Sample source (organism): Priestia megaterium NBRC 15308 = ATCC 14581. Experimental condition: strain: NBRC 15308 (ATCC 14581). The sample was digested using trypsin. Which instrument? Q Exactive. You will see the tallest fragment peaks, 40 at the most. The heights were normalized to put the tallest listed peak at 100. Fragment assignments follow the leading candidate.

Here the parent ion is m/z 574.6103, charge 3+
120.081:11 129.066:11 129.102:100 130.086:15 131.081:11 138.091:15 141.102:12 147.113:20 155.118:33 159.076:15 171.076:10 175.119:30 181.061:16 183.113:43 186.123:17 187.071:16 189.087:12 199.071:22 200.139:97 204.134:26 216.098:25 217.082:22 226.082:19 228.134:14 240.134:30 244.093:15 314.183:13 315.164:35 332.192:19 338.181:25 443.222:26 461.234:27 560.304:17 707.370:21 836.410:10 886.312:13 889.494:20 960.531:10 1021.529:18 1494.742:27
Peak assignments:
  147.113 y1 +K
  889.494 y8
  960.531 y9 +A
  244.093 b2 +NE
  129.102 y1-18
  130.086 y1-17
  226.082 b2-18
  216.098 a2
Shortlist:
  NESAGESSASAEDIVKK, 90%
Mods: none; Molecular formula: C69H116N20O31; Monoisotopic mass: 1720.8115 Da; Mass error: -1.4 ppm; Cleavages seen: 4 of 16; Measured neutral mass: 1720.809 Da; Order taken from the database: N1-E2, S3-S8, S10-K16
Likely also present: NLSEEKGKEFVEQGK (3+), giving y2 204.134, b2 228.134, b3 315.164, y3 332.192, y4 461.234, y5 560.304, y6 707.370, y7 836.410, y9 1021.529, y13 1494.742